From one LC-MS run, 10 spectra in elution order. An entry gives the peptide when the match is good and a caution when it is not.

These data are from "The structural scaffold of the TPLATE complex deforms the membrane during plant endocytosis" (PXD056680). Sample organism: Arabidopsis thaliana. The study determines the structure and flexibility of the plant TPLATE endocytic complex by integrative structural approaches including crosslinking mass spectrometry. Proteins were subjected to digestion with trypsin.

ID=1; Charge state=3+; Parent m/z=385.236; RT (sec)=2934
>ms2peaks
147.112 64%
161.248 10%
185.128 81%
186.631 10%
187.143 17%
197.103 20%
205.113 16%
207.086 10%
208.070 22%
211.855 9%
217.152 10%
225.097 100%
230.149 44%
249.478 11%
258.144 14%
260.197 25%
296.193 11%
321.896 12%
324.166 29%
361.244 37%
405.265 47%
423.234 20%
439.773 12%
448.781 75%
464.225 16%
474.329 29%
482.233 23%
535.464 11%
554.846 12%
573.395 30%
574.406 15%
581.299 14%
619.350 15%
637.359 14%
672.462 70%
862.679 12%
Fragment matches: [(225.097, "internal SH"), (448.781, "y8(2+)"), (672.462, "y6"), (147.112, "y1"), (405.265, "y7(2+)"), (230.149, "a2"), (361.244, "y3"), (573.395, "y5"), (324.166, "internal SHV"), (474.329, "y4"), (260.197, "y2"), (482.233, "b4"), (197.103, "internal SH-CO"), (423.234, "internal SHVV"), (464.225, "b4-H2O"), (258.144, "b2"), (581.299, "b5"), (439.773, "y8-H2O(2+)"), (207.086, "internal SH-H2O")]
Leading candidate: (+57.02)-SISHVVITLK - favoured

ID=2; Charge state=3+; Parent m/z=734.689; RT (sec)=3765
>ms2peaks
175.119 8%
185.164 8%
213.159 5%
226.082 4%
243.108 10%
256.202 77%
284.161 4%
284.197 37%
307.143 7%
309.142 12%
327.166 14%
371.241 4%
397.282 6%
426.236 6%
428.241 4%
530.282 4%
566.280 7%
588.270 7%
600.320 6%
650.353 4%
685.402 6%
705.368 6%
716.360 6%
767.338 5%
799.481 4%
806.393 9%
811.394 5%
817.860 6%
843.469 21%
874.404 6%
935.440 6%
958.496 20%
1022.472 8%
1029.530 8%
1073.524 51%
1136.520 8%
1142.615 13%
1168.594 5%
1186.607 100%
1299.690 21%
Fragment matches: [(806.393, "y6"), (1136.520, "y9"), (1022.472, "y8"), (175.119, "y1"), (185.164, "a2"), (935.440, "y7"), (874.404, "y15(2+)"), (817.860, "y14(2+)"), (767.338, "y13(2+)"), (213.159, "b2"), (530.282, "y4")]
Leading candidate: IVNQLTNE(-18.01)ATNSEFEFHAR - outside chance; or IVNQLTNEAT(-18.01)NSEFEFHAR - outside chance
The doubt is over which residue is modified.

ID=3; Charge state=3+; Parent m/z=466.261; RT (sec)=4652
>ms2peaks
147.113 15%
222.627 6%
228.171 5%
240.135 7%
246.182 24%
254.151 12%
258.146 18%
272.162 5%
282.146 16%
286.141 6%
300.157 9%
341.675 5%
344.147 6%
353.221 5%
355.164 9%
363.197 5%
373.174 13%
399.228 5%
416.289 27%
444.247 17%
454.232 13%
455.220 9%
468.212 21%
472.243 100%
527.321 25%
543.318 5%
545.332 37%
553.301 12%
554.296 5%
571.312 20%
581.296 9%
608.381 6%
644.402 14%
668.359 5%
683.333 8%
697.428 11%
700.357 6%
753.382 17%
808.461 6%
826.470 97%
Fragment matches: [(472.243, "b4"), (826.470, "y8"), (545.332, "y5"), (416.289, "y4"), (527.321, "y5-H2O"), (246.182, "y2"), (571.312, "b5"), (258.146, "b2"), (444.247, "a4"), (753.382, "b7"), (282.146, "internal VE(-18.01)A"), (147.113, "y1"), (644.402, "y6"), (454.232, "b4-H2O"), (373.174, "b3"), (553.301, "b5-H2O"), (697.428, "y7-H2O"), (355.164, "b3-H2O"), (455.220, "b4-NH3"), (300.157, "internal AVE"), (240.135, "b2-H2O"), (808.461, "y8-H2O"), (286.141, "internal VEG"), (344.147, "internal EDV"), (543.318, "a5"), (341.675, "b6(2+)"), (228.171, "y2-H2O"), (399.228, "internal VEGI")]
Leading candidate: KEDVVE(-18.01)AVEGIVK - uncertain

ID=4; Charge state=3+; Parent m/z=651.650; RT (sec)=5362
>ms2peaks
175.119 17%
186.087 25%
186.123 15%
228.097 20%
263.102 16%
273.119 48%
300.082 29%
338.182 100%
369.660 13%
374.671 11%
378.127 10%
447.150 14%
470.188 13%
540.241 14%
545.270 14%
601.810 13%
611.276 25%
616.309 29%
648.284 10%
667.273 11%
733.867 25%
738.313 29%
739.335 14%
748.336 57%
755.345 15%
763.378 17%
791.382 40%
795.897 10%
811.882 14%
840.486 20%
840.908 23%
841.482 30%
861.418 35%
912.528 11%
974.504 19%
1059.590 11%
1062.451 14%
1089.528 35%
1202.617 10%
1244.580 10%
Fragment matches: [(338.182, "y2"), (748.336, "y6"), (273.119, "b2"), (791.382, "y13(2+)"), (1089.528, "y9"), (861.418, "y7"), (611.276, "y5"), (733.867, "y12(2+)"), (840.908, "y14(2+)"), (974.504, "y8"), (175.119, "y1"), (540.241, "y4"), (545.270, "y9(2+)"), (601.810, "y10(2+)"), (470.188, "b4-NH3"), (374.671, "y6(2+)"), (1202.617, "y10")]
Leading candidate: (+57.02)-TNVDYTIDLLHASDYR - uncertain

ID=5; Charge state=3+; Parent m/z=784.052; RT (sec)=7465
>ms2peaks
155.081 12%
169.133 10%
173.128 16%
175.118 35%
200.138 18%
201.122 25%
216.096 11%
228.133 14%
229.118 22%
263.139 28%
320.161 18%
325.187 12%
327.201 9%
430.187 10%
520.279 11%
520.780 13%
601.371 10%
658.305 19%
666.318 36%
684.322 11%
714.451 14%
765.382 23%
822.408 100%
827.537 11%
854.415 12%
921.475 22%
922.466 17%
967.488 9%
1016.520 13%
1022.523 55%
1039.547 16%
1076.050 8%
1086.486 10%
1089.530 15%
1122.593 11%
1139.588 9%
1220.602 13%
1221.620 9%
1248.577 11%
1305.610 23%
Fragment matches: [(822.408, "y7"), (1022.523, "y9"), (666.318, "y5"), (175.118, "y1"), (201.122, "internal VT"), (765.382, "y6"), (921.475, "y8"), (658.305, "b6"), (200.138, "a2"), (173.128, "internal VT-CO"), (228.133, "b2"), (854.415, "b8"), (325.187, "internal PVQ"), (216.096, "internal SQ"), (327.201, "b3")]
Leading candidate: NLVSQ(+0.98)DPVQC(+57.02)SVTVGVSQFER - probable; or N(+0.98)LVSQDPVQC(+57.02)SVTVGVSQFER - outside chance
The doubt is over which residue is modified.
Calculated monoisotopic mass: 2349.1271 Da
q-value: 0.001
Order not shown by the fragments: N1-L2, S4-D6, P7-V8, Q9-V12, S17-E20

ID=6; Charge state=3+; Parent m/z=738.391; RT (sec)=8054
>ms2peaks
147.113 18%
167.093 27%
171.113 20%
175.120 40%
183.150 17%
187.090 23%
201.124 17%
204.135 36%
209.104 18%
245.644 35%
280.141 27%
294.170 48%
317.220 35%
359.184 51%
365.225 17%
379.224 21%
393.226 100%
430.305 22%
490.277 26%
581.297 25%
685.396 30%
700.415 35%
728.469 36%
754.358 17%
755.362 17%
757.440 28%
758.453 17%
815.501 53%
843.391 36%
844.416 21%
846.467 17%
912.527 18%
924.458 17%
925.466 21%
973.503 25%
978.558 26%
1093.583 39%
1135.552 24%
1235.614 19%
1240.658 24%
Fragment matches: none made
Leading candidate: not identified

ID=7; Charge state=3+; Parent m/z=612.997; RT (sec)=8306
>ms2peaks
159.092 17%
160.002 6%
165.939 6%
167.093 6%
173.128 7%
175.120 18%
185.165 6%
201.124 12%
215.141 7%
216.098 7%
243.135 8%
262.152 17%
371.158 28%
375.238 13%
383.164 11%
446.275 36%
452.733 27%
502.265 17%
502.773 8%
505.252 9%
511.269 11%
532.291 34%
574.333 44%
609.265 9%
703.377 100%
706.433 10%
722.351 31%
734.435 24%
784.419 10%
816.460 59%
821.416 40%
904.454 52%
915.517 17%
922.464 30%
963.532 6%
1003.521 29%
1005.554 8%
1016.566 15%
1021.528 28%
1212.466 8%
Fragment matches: [(703.377, "y6"), (816.460, "y7"), (904.454, "b8-H2O"), (574.333, "y5"), (821.416, "b7"), (446.275, "y4"), (722.351, "b6"), (922.464, "b8"), (1003.521, "b9-H2O"), (1021.528, "b9"), (452.733, "b8-H2O(2+)"), (175.120, "y1"), (262.152, "y2"), (915.517, "y8"), (502.265, "b9-H2O(2+)"), (1016.566, "y9"), (375.238, "y3"), (201.124, "internal VT"), (383.164, "b3"), (511.269, "b9(2+)"), (609.265, "b5"), (243.135, "internal EL"), (173.128, "internal VT-CO"), (215.141, "internal EL-CO")]
Leading candidate: STH(+57.02)PELVTVIEQALSR - favoured; or (+57.02)-STHPELVTVIEQALSR - outside chance
The doubt is over which residue is modified.

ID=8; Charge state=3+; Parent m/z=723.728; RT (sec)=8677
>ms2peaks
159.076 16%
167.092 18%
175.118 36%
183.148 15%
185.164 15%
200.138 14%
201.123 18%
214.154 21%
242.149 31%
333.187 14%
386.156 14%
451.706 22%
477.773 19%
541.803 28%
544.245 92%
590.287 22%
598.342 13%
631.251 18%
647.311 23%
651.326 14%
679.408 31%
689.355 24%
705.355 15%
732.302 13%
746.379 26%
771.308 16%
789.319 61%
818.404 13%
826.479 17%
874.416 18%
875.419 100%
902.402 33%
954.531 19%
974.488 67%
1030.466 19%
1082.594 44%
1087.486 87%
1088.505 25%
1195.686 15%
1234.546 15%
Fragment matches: [(875.419, "y7"), (974.488, "y8"), (1082.594, "b9"), (175.118, "y1"), (679.408, "b6"), (689.355, "y6"), (590.287, "y5"), (954.531, "b8"), (826.479, "b7"), (1195.686, "b10"), (333.187, "y3")]
Leading candidate: VPLLQQFQQLVE(+57.02)VQESAR - uncertain; or VPLLQQFQQLVEVQE(+57.02)SAR - outside chance
The doubt is over which residue is modified.

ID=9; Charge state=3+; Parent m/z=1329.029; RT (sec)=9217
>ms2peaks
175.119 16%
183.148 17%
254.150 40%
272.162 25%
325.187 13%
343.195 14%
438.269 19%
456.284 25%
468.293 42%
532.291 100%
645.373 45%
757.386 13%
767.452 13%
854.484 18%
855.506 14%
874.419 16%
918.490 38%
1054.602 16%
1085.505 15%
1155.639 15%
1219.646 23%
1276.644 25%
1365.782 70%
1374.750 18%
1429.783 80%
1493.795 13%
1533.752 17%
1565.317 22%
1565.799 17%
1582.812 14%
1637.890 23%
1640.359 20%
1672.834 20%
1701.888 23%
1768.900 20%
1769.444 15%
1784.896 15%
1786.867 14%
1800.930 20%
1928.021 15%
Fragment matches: [(532.291, "y4"), (1429.783, "y12"), (1365.782, "y12-CH4SO"), (645.373, "y5"), (468.293, "y4-CH4SO"), (254.150, "b3-H2O"), (918.490, "y7"), (272.162, "b3"), (456.284, "b5"), (1637.890, "y15-CH4SO"), (1701.888, "y15"), (1219.646, "y10"), (1565.317, "y28(2+)"), (438.269, "b5-H2O"), (854.484, "y7-CH4SO"), (175.119, "y1"), (1054.602, "y9-CH4SO"), (1784.896, "b16"), (767.452, "y6-CH4SO"), (757.386, "b7")]
Leading candidate: GTLLAWDVSTERPNMIGITQ(+0.98)VGSQPITSISWLPM(+15.99)LR - outside chance; or GTLLAWDVSTERPNMIGITQVGSQPITSISWLPM(+15.99)LR as its M+1 isotope - outside chance; or GTLLAWDVSTERPN(+0.98)MIGITQVGSQPITSISWLPM(+15.99)LR - outside chance

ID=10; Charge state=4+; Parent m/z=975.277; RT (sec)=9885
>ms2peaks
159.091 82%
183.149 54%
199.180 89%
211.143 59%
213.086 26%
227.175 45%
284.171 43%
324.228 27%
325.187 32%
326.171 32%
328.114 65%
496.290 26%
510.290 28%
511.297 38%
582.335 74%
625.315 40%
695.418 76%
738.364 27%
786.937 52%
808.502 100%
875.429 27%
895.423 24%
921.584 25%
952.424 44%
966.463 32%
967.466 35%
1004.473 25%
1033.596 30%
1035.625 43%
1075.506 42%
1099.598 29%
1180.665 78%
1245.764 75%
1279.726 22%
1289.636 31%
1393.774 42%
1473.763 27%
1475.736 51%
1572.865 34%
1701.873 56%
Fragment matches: [(808.502, "y7"), (199.180, "a2"), (159.091, "imm(W)"), (695.418, "y6"), (1245.764, "y11"), (582.335, "y5"), (328.114, "internal DDP"), (211.143, "internal PL"), (1701.873, "b15"), (183.149, "internal PL-CO"), (786.937, "y14(2+)"), (227.175, "b2"), (1035.625, "y9"), (284.171, "y2"), (625.315, "internal PLLADD"), (511.297, "y4"), (1572.865, "y14"), (326.171, "internal LDP"), (325.187, "internal PLN"), (510.290, "internal PLLAD"), (1473.763, "b13"), (324.228, "internal PLL"), (496.290, "b4-H2O"), (213.086, "internal DP"), (921.584, "y8")]
Leading candidate: LIWTIAEHID(-18.01)LEGLDPLLADDPDDPLNIIIANIHK - outside chance; or LIWTIAE(-18.01)HIDLEGLDPLLADDPDDPLNIIIANIHK - outside chance; or LIWTIAEHIDLE(-18.01)GLDPLLADDPDDPLNIIIANIHK - outside chance
The doubt is over which residue is modified.